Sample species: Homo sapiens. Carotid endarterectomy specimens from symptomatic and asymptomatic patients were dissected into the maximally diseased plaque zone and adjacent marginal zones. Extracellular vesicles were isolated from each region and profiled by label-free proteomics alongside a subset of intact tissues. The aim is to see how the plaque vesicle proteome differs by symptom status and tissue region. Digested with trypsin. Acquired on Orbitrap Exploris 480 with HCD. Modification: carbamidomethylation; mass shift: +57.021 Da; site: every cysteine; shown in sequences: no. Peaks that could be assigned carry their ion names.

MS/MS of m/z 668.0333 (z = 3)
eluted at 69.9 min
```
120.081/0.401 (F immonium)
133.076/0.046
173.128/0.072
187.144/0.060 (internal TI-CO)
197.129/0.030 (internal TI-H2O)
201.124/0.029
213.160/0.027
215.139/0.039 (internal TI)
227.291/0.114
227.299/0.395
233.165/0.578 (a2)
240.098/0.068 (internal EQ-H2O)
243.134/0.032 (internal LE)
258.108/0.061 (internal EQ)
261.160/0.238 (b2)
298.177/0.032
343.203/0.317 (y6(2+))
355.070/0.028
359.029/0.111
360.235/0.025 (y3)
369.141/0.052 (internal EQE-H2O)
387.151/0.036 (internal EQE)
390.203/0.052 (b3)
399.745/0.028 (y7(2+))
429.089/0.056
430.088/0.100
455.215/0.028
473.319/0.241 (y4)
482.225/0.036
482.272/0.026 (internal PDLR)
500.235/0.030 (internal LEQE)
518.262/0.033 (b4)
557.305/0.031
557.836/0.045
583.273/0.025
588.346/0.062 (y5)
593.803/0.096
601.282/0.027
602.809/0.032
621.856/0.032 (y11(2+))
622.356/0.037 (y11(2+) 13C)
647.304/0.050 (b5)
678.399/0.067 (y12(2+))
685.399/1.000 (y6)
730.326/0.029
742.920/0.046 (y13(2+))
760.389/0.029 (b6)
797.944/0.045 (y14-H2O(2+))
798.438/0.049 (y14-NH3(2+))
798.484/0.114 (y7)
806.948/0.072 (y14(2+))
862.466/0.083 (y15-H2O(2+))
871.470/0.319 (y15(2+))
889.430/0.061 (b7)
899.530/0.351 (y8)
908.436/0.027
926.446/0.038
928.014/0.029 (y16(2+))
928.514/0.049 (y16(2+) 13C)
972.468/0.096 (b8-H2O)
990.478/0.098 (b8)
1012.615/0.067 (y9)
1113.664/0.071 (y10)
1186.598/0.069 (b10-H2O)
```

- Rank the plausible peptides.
  FLEQELETITIPDLRGK [99%]

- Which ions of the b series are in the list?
  b2, b3, b4, b5, b6, b7 and b8.

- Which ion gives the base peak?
  m/z 685.399 is due to y6, that is, the last 6 residues (PDLRGK), charge 1+.